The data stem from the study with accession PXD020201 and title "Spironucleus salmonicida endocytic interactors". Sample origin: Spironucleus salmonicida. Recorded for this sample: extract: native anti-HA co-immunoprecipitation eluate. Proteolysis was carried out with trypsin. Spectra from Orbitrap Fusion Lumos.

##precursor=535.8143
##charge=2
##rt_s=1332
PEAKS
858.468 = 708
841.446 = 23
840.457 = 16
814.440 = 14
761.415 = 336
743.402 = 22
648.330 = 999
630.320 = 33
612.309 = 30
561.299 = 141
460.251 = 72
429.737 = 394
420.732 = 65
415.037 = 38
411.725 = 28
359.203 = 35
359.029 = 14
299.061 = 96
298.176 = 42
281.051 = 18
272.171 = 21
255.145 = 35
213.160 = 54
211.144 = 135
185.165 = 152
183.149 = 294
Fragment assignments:
272.171: y2 +PR
359.203: y3 +S
460.251: y4 +T
561.299: y5 +T
648.330: y6 +S
761.415: y7 +L
858.468: y8 +P
429.737: y8(2+)
213.160: b2 +VL
255.145: y2-NH3
630.320: y6-H2O
743.402: y7-H2O
840.457: y8-H2O
841.446: y8-NH3
420.732: y8-H2O(2+)
185.165: a2
183.149: int LP-CO
211.144: int LP
298.176: int PLS
Peptide: VLPLSTTSPR
Confidence: very strong
Mods: none; Formula: C47H83N13O15; Calculated mass: 1069.6132 Da; Error: +0.8 ppm; Intensity explained: 94%; Bond coverage: 7 of 9; Stretches of unproven order: V1-L2, P9-R10